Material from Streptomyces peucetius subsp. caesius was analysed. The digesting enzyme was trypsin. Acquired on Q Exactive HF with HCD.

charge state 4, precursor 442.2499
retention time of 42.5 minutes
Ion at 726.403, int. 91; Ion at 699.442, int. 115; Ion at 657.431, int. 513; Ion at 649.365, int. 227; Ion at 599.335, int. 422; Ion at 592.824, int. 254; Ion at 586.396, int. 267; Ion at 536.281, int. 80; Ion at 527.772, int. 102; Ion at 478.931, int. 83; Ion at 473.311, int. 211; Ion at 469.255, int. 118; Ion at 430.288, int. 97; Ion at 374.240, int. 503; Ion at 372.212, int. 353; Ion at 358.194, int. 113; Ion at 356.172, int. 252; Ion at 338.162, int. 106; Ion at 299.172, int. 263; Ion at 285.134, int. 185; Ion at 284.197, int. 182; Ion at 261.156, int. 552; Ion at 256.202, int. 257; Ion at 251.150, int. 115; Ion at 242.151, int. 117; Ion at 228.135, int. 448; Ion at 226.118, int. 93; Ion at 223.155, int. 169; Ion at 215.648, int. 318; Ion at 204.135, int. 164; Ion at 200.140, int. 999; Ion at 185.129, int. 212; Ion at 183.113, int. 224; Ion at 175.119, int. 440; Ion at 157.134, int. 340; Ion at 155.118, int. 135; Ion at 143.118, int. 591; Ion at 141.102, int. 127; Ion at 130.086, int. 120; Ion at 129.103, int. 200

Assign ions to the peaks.
175.119 [y1], 430.288 [y3], 215.648 [y3^2], 372.212 [y6^2], 536.281 [y9^2], 592.824 [y10^2], 649.365 [y11^2], 478.931 [y12^3], 185.129 [b2], 469.255 [b4], 527.772 [y9-NH3^2], 157.134 [a2], 356.172 [internal-AFH]

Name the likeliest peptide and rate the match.
IAFHILQAEPTDVRR
Estimated confidence: high, 99%

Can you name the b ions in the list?
b2 and b4.

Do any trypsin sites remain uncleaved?
1 missed: after R14.

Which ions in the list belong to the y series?
y1, y3, y6, y9, y10, y11 and y12.